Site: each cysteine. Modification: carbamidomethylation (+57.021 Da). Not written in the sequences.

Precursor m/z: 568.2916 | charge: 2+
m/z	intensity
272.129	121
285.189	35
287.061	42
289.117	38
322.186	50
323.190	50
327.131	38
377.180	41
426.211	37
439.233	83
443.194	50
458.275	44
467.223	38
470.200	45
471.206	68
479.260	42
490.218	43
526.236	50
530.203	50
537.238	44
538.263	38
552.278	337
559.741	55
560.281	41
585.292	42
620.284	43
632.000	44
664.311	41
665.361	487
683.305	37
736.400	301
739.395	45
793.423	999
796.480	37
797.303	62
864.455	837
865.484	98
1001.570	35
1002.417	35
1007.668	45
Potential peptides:
#1 GDVAGALTEFR (confident, 99%)
Mods: none; Formula: C49H78N14O17; Calculated mass: 1134.5669 Da; Error: +1.5 ppm; Protein's organism: Brucella abortus; Measured neutral mass: 1134.569 Da; Residues whose order the peaks leave open: G1-V3, T8-E9, F10-R11
Fragment matches:
272.129	121	b3
285.189	35	none
287.061	42	none
289.117	38	none
322.186	50	y2
323.190	50	none
327.131	38	none
377.180	41	none
426.211	37	none
439.233	83	none
443.194	50	none
458.275	44	none
467.223	38	none
470.200	45	none
471.206	68	none
479.260	42	none
490.218	43	none
526.236	50	none
530.203	50	none
537.238	44	none
538.263	38	none
552.278	337	y4
559.741	55	none
560.281	41	none
585.292	42	none
620.284	43	none
632.000	44	none
664.311	41	none
665.361	487	y5
683.305	37	none
736.400	301	y6
739.395	45	none
793.423	999	y7
796.480	37	none
797.303	62	none
864.455	837	y8
865.484	98	none
1001.570	35	none
1002.417	35	none
1007.668	45	none

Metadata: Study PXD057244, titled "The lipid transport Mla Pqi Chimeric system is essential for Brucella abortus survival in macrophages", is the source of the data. Biological source: Brucella abortus. Experimental condition: material: cell lysate; extract: Strep-tag affinity pull-down of MpcA (MagStrep XT beads). Digestion of the proteins employed trypsin. Spectrometer: timsTOF Pro.